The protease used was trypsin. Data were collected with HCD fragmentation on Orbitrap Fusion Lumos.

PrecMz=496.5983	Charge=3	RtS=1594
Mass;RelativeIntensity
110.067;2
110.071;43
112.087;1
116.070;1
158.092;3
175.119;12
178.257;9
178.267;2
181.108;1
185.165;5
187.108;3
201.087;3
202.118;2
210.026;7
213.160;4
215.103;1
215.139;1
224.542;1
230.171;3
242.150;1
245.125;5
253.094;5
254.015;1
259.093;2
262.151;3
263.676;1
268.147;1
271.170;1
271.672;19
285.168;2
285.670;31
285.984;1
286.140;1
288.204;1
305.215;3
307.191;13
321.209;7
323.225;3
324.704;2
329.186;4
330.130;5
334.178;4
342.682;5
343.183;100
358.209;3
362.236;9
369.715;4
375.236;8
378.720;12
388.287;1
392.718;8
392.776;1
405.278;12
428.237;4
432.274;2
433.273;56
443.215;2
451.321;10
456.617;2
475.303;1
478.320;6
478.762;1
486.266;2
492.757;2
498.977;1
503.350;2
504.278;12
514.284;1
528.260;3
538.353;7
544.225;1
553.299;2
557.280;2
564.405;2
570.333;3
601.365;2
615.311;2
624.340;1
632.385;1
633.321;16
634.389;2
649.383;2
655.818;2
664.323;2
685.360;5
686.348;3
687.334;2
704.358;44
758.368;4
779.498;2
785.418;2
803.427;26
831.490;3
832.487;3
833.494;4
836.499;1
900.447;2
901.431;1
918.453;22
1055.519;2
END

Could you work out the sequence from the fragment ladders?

From precursor m/z 496.5983 and charge 3+, the neutral mass comes to 1486.773 Da.

y ions in order from the C-terminus, measured from water plus a proton (19.018):
y1 175.119: +156.101 = R
y2 262.151: +87.032 = S
y3 375.236: +113.085 = L/I
y4 504.278: +129.042 = E
y5 633.321: +129.043 = E
y6 704.358: +71.037 = A
y7 803.427: +99.069 = V
y8 918.453: +115.026 = D
y9 1055.519: +137.066 = H
Step from the last y ion to MH+: 432.26 = a gap that may be Q, or A + G, after taking off the terminal +304.21 (this step gives no order)

Reading the b ions from the N-terminus, with a proton (1.007) as the start:
b1 362.236: +361.229 = G with the terminal +304.21
b2 433.273: +71.037 = A
b3 570.333: +137.060 = H
b4 685.360: +115.027 = D

The peptide comes out as [+304.2071]-GAHDVAEELSR, calculated mass 1486.770 Da. Telling L from I takes more than these masses.

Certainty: high, 99%
Fragment ions:
m/z 343.183: b4²⁺
m/z 433.273: b2
m/z 704.358: y6
m/z 110.071: immonium H
m/z 285.670: b3²⁺
m/z 803.427: y7
m/z 918.453: y8
m/z 633.321: y5
m/z 175.119: y1
m/z 504.278: y4
m/z 405.278: a2
m/z 362.236: b1
m/z 375.236: y3
m/z 392.718: b5²⁺
m/z 685.360: b4
m/z 330.130: int. AEE
m/z 253.094: int. HD
m/z 245.125: y2-NH3
m/z 428.237: b6²⁺
m/z 334.178: b4-H2O²⁺
m/z 686.348: y6-H2O
m/z 262.151: y2
m/z 187.108: int. DV-CO
m/z 201.087: int. AE
m/z 528.260: y9²⁺
m/z 358.209: y3-NH3
m/z 158.092: y1-NH3
m/z 570.333: b3
m/z 305.215: whole tag
m/z 615.311: y5-H2O
m/z 492.757: b7²⁺
m/z 687.334: y6-NH3
m/z 785.418: y7-H2O
m/z 900.447: y8-H2O
m/z 259.093: int. EE
m/z 1055.519: y9
m/z 486.266: y4-H2O
m/z 557.280: b8²⁺
m/z 443.215: int. AEEL
m/z 901.431: y8-NH3
m/z 286.140: int. DVA
m/z 215.103: int. DV
m/z 112.087: immonium R-NH3